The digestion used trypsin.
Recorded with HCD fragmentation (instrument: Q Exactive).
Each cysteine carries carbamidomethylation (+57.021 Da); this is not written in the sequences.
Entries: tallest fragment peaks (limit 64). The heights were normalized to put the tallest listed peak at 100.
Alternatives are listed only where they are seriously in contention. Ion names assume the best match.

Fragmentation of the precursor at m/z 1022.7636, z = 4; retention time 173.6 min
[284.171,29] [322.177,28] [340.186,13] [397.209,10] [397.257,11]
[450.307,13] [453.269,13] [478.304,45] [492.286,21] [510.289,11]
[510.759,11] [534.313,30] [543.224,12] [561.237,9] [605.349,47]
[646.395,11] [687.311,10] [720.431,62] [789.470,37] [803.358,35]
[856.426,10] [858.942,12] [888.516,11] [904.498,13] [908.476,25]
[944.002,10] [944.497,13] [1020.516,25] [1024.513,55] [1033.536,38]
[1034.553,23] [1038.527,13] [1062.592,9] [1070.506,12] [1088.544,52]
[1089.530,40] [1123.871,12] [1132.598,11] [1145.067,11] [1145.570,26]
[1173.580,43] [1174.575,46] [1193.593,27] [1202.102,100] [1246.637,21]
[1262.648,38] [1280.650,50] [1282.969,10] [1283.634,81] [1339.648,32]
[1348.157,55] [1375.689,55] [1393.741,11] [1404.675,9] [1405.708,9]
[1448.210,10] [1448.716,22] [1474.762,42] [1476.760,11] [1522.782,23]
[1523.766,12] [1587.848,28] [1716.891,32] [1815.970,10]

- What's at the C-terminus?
  It is lysine (K).

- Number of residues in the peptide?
  38 residues in total.

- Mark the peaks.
  284.171 -> y2; 397.257 -> y3; 534.313 -> y4; 605.349 -> y5; 789.470 -> y7; 904.498 -> y8; 1033.536 -> y9; 1132.598 -> y10; 1246.637 -> y11; 1375.689 -> y12; 1474.762 -> y13; 1587.848 -> y14; 1716.891 -> y15; 858.942 -> y15++; 1815.970 -> y16; 908.476 -> y16++; 944.002 -> y17++; 1088.544 -> y19++; 1145.067 -> y20++; 1173.580 -> y21++; 1202.102 -> y22++; 1283.634 -> y23++; 1348.157 -> y24++; 1404.675 -> y25++; 1448.210 -> y26++; 1193.593 -> y33+++; 340.186 -> b3; 453.269 -> b4; 510.289 -> b5; 720.431 -> b7; 888.516 -> b9; 1062.592 -> b11; 1280.650 -> b13; 1393.741 -> b14; 1522.782 -> b15; 1339.648 -> y24-NH3++; 322.177 -> b3-H2O; 492.286 -> b5-H2O; 1262.648 -> b13-H2O; 478.304 -> PLGPL internal; 944.497 -> y17++ isotope; 1145.570 -> y20++ isotope; 1448.716 -> y26++ isotope

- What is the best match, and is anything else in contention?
    ELPLGPLPASSMSIEYGGLECAVEIVENVEDAIAHIHK (prob. 0.99)

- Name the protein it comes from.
  Uncharacterized protein (NEMVEDRAFT_v1g112267, A7SBH3), residues 611 to 648.

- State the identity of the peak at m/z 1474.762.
  mz=1474.762; ion=y13; description=the last 13 residues (VENVEDAIAHIHK), charge 1+